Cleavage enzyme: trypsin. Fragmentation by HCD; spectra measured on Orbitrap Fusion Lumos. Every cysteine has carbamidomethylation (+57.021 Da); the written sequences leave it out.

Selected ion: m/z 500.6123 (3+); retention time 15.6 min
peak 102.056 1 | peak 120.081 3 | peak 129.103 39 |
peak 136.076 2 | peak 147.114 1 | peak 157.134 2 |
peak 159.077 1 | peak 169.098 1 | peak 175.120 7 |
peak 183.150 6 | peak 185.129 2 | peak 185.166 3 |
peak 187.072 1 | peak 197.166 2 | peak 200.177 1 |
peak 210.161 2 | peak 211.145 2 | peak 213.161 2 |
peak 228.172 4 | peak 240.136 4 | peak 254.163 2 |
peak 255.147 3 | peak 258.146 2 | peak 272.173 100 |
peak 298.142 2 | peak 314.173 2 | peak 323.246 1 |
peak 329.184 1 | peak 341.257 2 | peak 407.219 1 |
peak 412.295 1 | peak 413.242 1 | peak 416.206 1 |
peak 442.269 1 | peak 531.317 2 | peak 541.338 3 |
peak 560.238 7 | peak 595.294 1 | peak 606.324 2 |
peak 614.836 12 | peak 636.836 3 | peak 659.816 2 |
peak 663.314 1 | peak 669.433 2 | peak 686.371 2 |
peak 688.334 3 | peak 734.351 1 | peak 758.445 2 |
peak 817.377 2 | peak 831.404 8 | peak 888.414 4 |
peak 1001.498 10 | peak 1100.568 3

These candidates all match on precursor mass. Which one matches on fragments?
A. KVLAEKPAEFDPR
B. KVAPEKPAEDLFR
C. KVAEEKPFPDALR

It is A, KVLAEKPAEFDPR. Matching the b and y ions to the spectrum gives 14 for A, 4 for B and 4 for C.

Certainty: 99%
Explained peaks: {"y1": 175.120, "y2": 272.173, "y5": 663.314, "y6": 734.351, "y7": 831.404, "y7 2+": 416.206, "y11 2+": 636.836, "y12 2+": 686.371, "b2": 228.172, "b3": 341.257, "b4": 412.295, "b5": 541.338, "b6": 669.433, "b11 2+": 614.836, "y2-H2O": 254.163, "y2-NH3": 255.147, "b2-H2O": 210.161, "b2-NH3": 211.145, "b3-H2O": 323.246, "b11-NH3 2+": 606.324, "a2": 200.177, "internal LA-CO": 157.134, "internal PA": 169.098, "internal LA": 185.129, "internal VL-CO": 185.166, "internal VL": 213.161, "internal EK-H2O": 240.136, "internal EK": 258.146, "internal PAE": 298.142, "internal LAE": 314.173, "internal AEK": 329.184, "internal VLAE": 413.242, "internal LAEK": 442.269, "internal PAEFD": 560.238, "E immonium": 102.056, "F immonium": 120.081}